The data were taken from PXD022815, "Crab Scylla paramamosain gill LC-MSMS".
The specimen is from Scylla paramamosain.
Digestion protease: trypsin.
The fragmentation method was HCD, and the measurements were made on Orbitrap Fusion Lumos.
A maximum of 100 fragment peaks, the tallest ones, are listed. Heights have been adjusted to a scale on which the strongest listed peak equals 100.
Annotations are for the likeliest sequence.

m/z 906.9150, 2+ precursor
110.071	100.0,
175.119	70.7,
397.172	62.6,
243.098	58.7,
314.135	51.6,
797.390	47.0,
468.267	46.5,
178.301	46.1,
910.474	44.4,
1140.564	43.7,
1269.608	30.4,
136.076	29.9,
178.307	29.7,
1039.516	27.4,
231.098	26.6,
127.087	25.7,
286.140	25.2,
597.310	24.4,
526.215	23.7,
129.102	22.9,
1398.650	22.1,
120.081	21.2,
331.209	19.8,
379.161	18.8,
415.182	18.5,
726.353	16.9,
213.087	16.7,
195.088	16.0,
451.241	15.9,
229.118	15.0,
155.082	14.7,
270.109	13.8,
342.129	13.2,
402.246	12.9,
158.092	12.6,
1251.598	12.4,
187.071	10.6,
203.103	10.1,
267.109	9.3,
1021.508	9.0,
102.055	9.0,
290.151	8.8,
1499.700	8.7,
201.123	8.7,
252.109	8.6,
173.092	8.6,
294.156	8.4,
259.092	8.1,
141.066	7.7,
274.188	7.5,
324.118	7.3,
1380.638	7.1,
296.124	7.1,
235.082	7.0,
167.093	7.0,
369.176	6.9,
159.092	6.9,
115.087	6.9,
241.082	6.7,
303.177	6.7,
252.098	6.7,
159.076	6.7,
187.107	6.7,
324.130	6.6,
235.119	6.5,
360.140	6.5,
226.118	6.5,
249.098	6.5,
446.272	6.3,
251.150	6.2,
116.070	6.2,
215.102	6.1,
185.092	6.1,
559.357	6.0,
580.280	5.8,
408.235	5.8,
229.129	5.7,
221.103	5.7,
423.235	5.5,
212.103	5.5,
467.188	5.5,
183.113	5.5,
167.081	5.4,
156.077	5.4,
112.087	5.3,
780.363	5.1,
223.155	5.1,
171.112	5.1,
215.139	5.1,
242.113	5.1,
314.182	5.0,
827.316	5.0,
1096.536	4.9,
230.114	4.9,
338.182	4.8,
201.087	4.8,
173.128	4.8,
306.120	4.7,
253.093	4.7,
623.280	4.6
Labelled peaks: y1 +R (175.119); y2 +V (274.188); y3 +G (331.209); y4 +H (468.267); y5 +E (597.310); y6 +E (726.353); y7 +A (797.390); y8 +L (910.474); y9 +E (1039.516); y10 +T (1140.564); y11 +E (1269.608); y12 +E (1398.650); y13 +T (1499.700); b2 +[+27.9949]-VD (243.098); b3 +A (314.135); b4 +T (415.182); y1-NH3 (158.092); y3-NH3 (314.182); y4-NH3 (451.241); y5-NH3 (580.280); y7-NH3 (780.363); y9-H2O (1021.508); y11-H2O (1251.598); y12-H2O (1380.638); b3-H2O (296.124); b4-H2O (397.172); b5-H2O (526.215); a2 (215.102); a3 (286.140); internal AT-H2O (155.082); internal DA-CO (159.076); internal HG-CO (167.093); internal AT (173.092); internal DA (187.071); internal HG (195.088); internal AE (201.087); internal TE-CO (203.103); internal TE-H2O (213.087); internal TE (231.098); internal EE-H2O (241.082); internal EH-H2O (249.098); internal EE (259.092); internal EH (267.109); internal HGV (294.156); internal EHG-H2O (306.120); internal EHG (324.130); internal TEE-H2O (342.129); internal TEE (360.140); internal AEEH (467.188); imm. E (102.055); imm. H (110.071); imm. R-NH3 (112.087)
Possible identities:
#1 [+27.9949]-VDATEETELAEEHGVR: 90%
Mods: formylation on the N-terminus; Chemical formula: C74H117N21O32; Calculated monoisotopic mass: 1811.8174 Da; Error: -1.0 ppm; Intensity explained: 69%; Cleavages seen: 14 of 15; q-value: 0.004; From protein: Protein disulfide-isomerase (O3P69_013689, A0AAW0SPC2); Position in protein: 85-100; Species: Scylla paramamosain; Order not shown by the fragments: V1-D2